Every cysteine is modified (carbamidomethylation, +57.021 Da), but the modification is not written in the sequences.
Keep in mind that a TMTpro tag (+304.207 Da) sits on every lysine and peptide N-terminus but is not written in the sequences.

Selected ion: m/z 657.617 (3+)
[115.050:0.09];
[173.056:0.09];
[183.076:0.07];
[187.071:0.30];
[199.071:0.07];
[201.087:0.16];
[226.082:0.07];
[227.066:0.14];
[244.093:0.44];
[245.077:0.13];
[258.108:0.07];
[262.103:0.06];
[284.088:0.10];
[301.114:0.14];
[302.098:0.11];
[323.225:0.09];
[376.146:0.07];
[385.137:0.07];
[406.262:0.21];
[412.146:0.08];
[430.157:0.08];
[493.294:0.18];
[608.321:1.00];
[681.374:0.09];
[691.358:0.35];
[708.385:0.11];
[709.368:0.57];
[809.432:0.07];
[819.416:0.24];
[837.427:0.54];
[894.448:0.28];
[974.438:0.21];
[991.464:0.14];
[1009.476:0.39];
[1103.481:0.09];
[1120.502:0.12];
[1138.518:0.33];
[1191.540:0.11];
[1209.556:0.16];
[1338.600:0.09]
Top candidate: TSDTQGDEAEAGEGGEN
Match probability: 99%
Modified residues: only the fixed ones; Formula: C70[13C]7H120N20[15N]2O38; Calculated monoisotopic mass: 1969.8309 Da; Bonds covered: 12 of 16; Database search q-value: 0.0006; Taxon: Rattus norvegicus; Peptide ends: one end was not made by the enzyme; Order not fixed by the main ion series: A11-E13, E16-N17
Explained peaks:
ion	m/z
y2	262.10
y4	376.15
b1	406.26
b2	493.29
b3	608.32
b4	709.37
b5	837.43
b6	894.45
b7	1009.48
b8	1138.52
b9	1209.56
b10	1338.60
y1-18	115.05
y2-18	244.09
y2-17	245.08
y3-18	301.11
y3-17	302.10
b4-18	691.36
b5-18	819.42
b7-18	991.46
b8-18	1120.50
b9-18	1191.54
a4	681.37
a5	809.43
internal GD	173.06
internal EA-18	183.08
internal GE	187.07
internal EA	201.09
internal EAG	258.11
internal QGDE	430.16

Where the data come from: The sample analysed here came from Rattus norvegicus. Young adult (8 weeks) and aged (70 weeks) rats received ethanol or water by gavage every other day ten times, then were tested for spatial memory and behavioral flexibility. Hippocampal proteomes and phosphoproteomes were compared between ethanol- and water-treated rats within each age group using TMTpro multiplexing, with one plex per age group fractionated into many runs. Sample details: material: hippocampus; time: young adult (8 weeks old at start); tmt mix: ethanol gavage and water gavage rats; fraction: 8. Proteins were proteolysed with trypsin. Mass spectrometer used: Q Exactive HF.